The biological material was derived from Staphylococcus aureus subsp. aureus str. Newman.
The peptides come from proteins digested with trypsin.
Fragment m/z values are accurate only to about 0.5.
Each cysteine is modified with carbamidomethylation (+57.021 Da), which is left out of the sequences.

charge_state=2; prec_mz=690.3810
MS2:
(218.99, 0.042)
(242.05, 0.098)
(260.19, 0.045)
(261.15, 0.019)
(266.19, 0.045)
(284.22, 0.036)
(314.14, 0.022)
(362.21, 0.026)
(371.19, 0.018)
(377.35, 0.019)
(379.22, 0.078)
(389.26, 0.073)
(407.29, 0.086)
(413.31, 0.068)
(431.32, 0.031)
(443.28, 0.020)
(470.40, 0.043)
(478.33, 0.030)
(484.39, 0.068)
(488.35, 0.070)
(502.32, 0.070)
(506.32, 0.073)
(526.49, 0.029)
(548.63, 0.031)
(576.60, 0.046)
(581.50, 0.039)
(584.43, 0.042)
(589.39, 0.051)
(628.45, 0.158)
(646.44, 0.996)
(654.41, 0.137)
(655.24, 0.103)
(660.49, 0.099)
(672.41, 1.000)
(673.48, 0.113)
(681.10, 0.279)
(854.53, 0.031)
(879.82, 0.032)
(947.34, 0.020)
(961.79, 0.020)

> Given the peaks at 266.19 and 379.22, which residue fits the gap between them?
Delta = 113.03; match: leucine or isoleucine (L/I) (residue mass 113.08).

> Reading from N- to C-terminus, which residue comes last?
R = arginine.

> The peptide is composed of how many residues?
11 amino acid residues.

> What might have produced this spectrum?
HQIFQHSLTIR
Estimated confidence: 0.99
Alternative assignments: none

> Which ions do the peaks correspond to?
681.10: precursor-H2O^2, 654.41: b5, 379.22: b3, 389.26: y3, 502.32: y4, 484.39: y4-H2O, 589.39: y5, 266.19: b2, 854.53: y7, 362.21: b3-NH3

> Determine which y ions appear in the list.
y3, y4, y5 and y7.

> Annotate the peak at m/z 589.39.
Assignment for m/z 589.39: y5, i.e. the last 5 residues (SLTIR), charge 1+.